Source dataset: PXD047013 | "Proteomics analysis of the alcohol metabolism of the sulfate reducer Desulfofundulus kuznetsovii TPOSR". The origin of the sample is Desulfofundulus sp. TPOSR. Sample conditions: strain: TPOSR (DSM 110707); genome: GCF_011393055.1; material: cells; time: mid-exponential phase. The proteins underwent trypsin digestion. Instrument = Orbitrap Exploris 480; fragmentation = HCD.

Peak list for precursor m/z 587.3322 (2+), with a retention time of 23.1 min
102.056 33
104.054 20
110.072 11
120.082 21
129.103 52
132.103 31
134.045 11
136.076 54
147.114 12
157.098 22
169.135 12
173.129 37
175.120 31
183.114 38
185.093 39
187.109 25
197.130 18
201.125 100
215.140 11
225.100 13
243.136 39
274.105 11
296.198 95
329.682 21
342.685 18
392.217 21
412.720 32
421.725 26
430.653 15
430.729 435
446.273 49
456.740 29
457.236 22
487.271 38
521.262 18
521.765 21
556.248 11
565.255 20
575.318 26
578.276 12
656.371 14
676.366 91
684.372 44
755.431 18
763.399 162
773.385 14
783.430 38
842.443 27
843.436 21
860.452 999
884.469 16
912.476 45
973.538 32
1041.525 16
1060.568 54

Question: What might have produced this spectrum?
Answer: LSIPSTETGIR 99%

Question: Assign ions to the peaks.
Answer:
imm. E	102.056
int(PS-CO)	157.098
a2	173.129
y1	175.120
b2-H2O	183.114
int(PS)	185.093
b2	201.125
b3-H2O	296.198
y6-H2O 2+	329.682
y8-H2O 2+	421.725
y8 2+	430.729
y4	446.273
y9 2+	487.271
y5	575.318
y6	676.366
y7	763.399
y8-H2O	842.443
y8	860.452
y9	973.538
y10	1060.568